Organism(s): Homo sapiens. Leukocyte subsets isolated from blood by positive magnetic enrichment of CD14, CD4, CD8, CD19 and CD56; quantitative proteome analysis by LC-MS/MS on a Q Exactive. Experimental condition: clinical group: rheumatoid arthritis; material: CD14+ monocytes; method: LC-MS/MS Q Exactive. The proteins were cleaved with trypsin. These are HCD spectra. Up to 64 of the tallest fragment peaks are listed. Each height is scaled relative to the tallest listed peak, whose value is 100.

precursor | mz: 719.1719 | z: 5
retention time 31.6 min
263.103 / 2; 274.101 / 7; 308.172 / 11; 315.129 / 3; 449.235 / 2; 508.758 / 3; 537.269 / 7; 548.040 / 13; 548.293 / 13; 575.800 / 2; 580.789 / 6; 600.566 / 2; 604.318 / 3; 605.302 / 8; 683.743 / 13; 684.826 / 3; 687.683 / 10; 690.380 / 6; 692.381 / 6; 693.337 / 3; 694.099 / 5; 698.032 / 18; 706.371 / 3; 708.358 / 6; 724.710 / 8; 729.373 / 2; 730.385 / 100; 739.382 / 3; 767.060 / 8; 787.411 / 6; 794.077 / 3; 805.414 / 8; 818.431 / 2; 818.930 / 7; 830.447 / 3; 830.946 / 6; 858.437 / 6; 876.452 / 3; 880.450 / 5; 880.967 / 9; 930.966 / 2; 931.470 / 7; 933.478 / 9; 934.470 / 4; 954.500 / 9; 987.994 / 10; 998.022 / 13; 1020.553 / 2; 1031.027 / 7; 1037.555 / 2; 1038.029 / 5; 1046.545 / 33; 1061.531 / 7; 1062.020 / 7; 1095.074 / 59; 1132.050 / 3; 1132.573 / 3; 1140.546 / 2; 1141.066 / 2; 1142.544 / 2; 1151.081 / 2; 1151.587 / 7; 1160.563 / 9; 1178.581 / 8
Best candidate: LGHPEALSAGTGSPQPPSFTYAQQREKPRVQEK (strong, 90%)
Modifications: none | Chemical formula: C157H247N47O50 | Calculated monoisotopic mass: 3590.8230 Da | Precursor mass error: +0.0 ppm | From protein: Zyxin (ZYX, Q15942) | Neutral mass: 3590.823 Da | Order not shown by the fragments: L1-H3, P4-A6, L7-S8, T11-S13, P14-Q15, Y21-K33
Peak assignments: 308.172 b3+, 508.758 b11-H2O++, 537.269 b12-H2O++, 580.789 b13-H2O++, 605.302 b6+, 693.337 b15-H2O++, 698.032 y17+++, 730.385 y18+++, 787.411 b8-H2O+, 805.414 b8+, 830.447 y13++, 830.946 y13++ iso1, 858.437 b9-H2O+, 876.452 b9+, 880.967 y14++, 933.478 b10+, 954.500 y15++, 998.022 y16++, 1037.555 y17-H2O++, 1038.029 y17-NH3++, 1046.545 y17++, 1095.074 y18++, 1160.563 b13-H2O+, 1178.581 b13+